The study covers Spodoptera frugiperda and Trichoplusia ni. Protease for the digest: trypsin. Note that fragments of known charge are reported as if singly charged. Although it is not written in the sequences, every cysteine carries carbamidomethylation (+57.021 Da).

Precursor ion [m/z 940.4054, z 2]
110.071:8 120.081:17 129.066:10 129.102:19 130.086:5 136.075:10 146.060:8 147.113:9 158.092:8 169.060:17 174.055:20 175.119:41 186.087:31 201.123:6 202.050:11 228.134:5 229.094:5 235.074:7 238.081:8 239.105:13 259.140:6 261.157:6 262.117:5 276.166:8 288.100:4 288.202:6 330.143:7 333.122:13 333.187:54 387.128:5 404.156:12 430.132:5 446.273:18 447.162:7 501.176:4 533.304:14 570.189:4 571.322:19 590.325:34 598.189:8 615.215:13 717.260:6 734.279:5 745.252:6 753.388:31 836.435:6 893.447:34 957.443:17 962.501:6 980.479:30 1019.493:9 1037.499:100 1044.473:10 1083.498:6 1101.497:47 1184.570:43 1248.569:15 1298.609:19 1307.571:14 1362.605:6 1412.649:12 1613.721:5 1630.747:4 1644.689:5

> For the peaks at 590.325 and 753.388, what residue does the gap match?
A difference of 163.063 is observed; it matches tyrosine (Y), residue mass 163.063.

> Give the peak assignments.
y11-64 at 1037.499; y3 at 333.187; y11 at 1101.497; y12-64 at 1184.570; y1 at 175.119; y6 at 590.325; y9-64 at 893.447; b2 at 186.087; y7 at 753.388; y10-64 at 980.479; y13-64 at 1298.609; y4 at 446.273; b2-17 at 169.060; imm. F at 120.081; y9 at 957.443; y12 at 1248.569; y5 at 533.304; b5-17 at 615.215; b3 at 404.156; y14-64 at 1412.649; imm. Y at 136.075; y10 at 1044.473; a2 at 158.092; y2 at 276.166; int. W(diox)NN at 447.162; int. SI at 201.123; y13 at 1362.605; y2-17 at 259.140; int. NN at 229.094; int. NF at 262.117; b3-17 at 387.128; b4-17 at 501.176

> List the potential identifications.
GQW(diox)NNFGSGM(ox)YGSIGTR
Confidence: 0.90
Lower-ranked matches: nothing close

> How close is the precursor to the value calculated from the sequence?
The calculated m/z equals 940.4050; accordingly, the error equals +0.4 ppm.